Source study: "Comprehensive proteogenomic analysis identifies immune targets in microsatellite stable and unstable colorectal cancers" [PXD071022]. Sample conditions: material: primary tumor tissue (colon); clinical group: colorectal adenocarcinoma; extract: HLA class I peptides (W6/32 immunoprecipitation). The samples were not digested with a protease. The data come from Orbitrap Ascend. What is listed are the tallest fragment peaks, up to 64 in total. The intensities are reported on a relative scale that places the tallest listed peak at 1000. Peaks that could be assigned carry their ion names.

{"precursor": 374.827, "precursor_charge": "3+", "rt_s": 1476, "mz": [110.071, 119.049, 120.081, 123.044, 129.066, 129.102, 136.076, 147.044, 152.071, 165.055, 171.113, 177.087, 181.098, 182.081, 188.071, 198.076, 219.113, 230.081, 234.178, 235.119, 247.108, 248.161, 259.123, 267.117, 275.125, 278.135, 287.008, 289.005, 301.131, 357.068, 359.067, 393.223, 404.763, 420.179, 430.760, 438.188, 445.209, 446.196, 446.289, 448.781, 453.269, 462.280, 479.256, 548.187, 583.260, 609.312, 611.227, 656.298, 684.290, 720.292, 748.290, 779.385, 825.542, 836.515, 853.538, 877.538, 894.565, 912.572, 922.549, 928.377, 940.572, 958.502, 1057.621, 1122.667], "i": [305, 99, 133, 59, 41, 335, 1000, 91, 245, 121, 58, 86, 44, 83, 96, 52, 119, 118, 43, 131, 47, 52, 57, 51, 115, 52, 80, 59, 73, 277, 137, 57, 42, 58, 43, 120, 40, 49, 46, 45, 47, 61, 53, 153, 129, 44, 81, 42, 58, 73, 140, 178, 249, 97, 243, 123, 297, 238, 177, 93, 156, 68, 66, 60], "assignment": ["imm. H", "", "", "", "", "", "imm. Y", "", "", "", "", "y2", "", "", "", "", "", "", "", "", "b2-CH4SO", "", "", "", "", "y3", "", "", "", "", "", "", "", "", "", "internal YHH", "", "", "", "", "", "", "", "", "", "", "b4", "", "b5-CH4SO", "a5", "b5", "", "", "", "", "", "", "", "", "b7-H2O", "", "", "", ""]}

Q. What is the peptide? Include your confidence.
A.
  YM(ox)YHHPTSA (0.95)

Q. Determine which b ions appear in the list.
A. b4 and b5.

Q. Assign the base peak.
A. It is imm. Y at m/z 136.076: the immonium ion of tyrosine.

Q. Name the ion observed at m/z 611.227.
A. It is b4 at m/z 611.227: the first 4 residues (YMYH), charge 1+.